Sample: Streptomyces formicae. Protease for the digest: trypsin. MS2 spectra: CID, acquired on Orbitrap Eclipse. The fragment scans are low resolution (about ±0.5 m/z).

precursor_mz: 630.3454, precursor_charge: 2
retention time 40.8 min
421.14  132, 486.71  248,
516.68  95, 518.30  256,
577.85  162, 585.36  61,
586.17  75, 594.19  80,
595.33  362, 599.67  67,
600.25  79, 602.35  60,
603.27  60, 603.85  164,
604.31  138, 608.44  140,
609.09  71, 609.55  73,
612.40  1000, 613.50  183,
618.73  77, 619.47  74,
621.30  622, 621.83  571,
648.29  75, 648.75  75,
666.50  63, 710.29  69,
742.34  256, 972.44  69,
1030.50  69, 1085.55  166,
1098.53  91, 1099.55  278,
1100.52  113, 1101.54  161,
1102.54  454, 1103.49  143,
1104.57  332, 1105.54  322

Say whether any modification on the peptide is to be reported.
Yes. On the peptide: a TMTpro tag on the N-terminus.

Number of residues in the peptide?
It has 8 residues.

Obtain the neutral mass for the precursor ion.
The expression (m/z − 1.00728) × 2 evaluates to 1258.676 Da.

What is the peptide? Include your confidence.
[TMTpro]-GNHEVMIR
Confidence: 98%

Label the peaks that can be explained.
518.30 y4, 742.34 b4, 972.44 b6, 486.71 b6++, 1085.55 b7, 595.33 b3-H2O, 585.36 a3, 621.30 p-H2O++

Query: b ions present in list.
b4, b6 and b7.